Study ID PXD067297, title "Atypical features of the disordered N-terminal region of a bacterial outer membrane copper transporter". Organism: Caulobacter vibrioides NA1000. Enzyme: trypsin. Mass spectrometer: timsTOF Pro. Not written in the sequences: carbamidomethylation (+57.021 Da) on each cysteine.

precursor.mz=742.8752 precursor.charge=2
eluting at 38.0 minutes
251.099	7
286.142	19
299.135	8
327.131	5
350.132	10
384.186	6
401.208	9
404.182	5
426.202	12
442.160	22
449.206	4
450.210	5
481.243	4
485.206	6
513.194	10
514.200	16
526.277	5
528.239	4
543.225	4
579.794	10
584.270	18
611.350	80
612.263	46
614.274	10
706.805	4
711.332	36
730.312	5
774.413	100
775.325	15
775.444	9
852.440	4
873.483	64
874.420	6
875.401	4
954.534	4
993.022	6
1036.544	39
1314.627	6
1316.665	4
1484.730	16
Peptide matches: {"VADYYVYPLPER": 0.99}
Modified residues: none; Chemical formula: C71H101N15O20; Mass error: +0.8 ppm; Matched intensity: 77%; Backbone bonds with an ion: 7 of 11; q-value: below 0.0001; Protein match: DUF4139 domain-containing protein (CCNA_01090, A0A0H3C8L8)
Fragment assignments:
286.14: b3
327.13: internal YY
350.13: internal ADY
384.19: y3-NH3
401.21: y3
426.20: internal YYV
442.16: internal DYY
449.21: b4
513.19: internal ADYY
584.27: a5
611.35: y5
612.26: b5
711.33: b6
774.41: y6
873.48: y7
1036.54: y8
1314.63: y10
1484.73: prec